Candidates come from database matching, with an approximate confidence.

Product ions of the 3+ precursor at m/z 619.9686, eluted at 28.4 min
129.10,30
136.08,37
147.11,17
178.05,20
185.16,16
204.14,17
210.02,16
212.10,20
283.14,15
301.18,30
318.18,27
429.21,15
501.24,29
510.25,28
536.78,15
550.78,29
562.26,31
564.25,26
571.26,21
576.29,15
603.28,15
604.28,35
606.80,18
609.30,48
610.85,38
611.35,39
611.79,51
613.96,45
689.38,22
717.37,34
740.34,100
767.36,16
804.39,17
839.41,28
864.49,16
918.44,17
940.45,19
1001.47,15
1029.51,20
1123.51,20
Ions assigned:
y1 +K: 147.11
y2 +G: 204.14
y3 +N: 318.18
y5 +YQ: 609.30
y6 +M: 740.34
y7 +V: 839.41
y8 +T: 940.45
y10²⁺ +SN: 571.26
b5: 604.28
b6 +I: 717.37
b7 +S: 804.39
b8 +N: 918.44
b9²⁺ +T: 510.25
y1-H2O: 129.10
y4-NH3: 429.21
y10-H2O: 1123.51
y10-H2O²⁺: 562.26
b9-H2O: 1001.47
b9-H2O²⁺: 501.24
b10-H2O²⁺: 550.78
a5: 576.29
a6: 689.38
precursor-H2O³⁺: 613.96
immonium Y: 136.08
Match: NREGFISNTVMYQNGK
Estimated probability: 0.99
Not ruled out: none found
Mods: none
Molecular formula: C79H124N24O26S
Monoisotopic mass: 1856.8839 Da
Precursor error: +0.0 ppm
Share of listed intensity explained: 65%
Protein's organism: Dictyostelium discoideum
Neutral mass: 1856.884 Da
Residues whose order the peaks leave open: N1-F5, Y12-Q13

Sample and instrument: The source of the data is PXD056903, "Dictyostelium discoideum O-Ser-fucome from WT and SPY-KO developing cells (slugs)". Sample source (organism): Dictyostelium discoideum. Sample details: strain: AX3; genotype: wild type; treatment: immunoprecipitation with anti-O-Ser-fucose antibody; extract: anti-FOS immunoprecipitate. Proteolytic enzyme: trypsin. Instrument used: Q Exactive Plus. Fragmentation used: HCD.